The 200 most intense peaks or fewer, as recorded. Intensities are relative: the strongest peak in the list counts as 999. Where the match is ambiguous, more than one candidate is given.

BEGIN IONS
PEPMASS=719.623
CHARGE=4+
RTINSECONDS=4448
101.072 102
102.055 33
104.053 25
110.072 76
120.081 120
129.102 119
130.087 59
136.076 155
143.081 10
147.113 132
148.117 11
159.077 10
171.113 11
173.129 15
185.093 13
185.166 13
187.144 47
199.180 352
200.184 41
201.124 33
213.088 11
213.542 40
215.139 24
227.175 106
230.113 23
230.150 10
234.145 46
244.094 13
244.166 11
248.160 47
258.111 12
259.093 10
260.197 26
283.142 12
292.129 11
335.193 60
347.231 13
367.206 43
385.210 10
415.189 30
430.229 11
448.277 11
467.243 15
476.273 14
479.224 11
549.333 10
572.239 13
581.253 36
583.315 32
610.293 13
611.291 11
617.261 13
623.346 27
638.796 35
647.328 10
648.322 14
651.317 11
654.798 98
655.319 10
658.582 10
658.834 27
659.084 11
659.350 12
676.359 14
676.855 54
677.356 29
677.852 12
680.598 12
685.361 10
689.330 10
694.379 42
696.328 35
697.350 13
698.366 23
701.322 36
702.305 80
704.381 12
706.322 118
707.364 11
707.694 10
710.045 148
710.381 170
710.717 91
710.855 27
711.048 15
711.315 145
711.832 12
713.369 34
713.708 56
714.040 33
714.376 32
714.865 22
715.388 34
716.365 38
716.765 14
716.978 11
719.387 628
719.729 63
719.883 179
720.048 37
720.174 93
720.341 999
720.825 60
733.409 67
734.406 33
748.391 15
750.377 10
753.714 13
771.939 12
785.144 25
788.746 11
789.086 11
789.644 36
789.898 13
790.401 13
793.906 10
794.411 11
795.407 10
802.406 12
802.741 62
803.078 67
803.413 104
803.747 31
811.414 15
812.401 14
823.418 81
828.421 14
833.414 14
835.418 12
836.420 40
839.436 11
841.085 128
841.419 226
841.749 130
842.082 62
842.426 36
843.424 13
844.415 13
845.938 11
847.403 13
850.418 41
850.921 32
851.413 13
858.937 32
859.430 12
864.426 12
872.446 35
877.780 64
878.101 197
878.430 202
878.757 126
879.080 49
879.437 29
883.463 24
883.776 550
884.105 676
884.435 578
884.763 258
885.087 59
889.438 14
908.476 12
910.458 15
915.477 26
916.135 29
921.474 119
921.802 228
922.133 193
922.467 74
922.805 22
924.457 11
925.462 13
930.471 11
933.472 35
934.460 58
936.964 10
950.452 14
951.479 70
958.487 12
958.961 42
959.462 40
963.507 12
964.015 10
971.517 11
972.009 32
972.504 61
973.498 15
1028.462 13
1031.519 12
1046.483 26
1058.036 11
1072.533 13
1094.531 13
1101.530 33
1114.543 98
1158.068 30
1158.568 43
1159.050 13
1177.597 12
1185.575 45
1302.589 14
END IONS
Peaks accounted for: 147.11 -> y1, 248.16 -> y2, 335.19 -> y3, 448.28 -> y4, 733.41 -> y7, 367.21 -> y7++, 836.42 -> y8, 933.47 -> y9, 467.24 -> y9++, 710.05 -> y20+++, 748.39 -> y21+++, 802.74 -> y22+++, 841.09 -> y23+++, 883.78 -> y24+++, 921.47 -> y25+++, 227.18 -> b2, 972.01 -> b17++, 910.46 -> b25+++, 129.10 -> y1-H2O, 130.09 -> y1-NH3, 230.15 -> y2-H2O, 844.42 -> b7-NH3, 199.18 -> a2, 101.07 -> Q immonium, 102.06 -> E immonium, 136.08 -> Y immonium, 148.12 -> y1 13C, 200.18 -> a2 13C, 710.38 -> y20+++ 13C, 710.72 -> y20+++ 13C2, 711.05 -> y20+++ 13C3, 734.41 -> y7 13C, 803.08 -> y22+++ 13C, 803.41 -> y22+++ 13C2, 803.75 -> y22+++ 13C3, 841.42 -> y23+++ 13C, 841.75 -> y23+++ 13C2, 842.08 -> y23+++ 13C3, 884.11 -> y24+++ 13C, 884.44 -> y24+++ 13C2, 884.76 -> y24+++ 13C3, 921.80 -> y25+++ 13C, 922.13 -> y25+++ 13C2, 922.47 -> y25+++ 13C3, 972.50 -> b17++ 13C
Proposed sequence: LLQDYDLRASNPREALSPCPSTISTK, probability 0.90
Mods: none; Intensity explained: 47%; Bond coverage: 13 of 25; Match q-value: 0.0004; Precursor neutral mass: 2874.463 Da

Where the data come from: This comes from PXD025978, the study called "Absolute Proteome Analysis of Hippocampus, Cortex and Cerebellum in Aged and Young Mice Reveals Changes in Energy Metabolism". The sample was prepared from Mus musculus. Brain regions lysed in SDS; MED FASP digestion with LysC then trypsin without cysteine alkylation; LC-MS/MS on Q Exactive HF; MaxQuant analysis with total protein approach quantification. Experimental condition: strain: C57BL/10J; extract: SDS lysate, MED FASP LysC and trypsin digest. Protein digestion was performed with trypsin. Instrument = Q Exactive HF; fragmentation = HCD.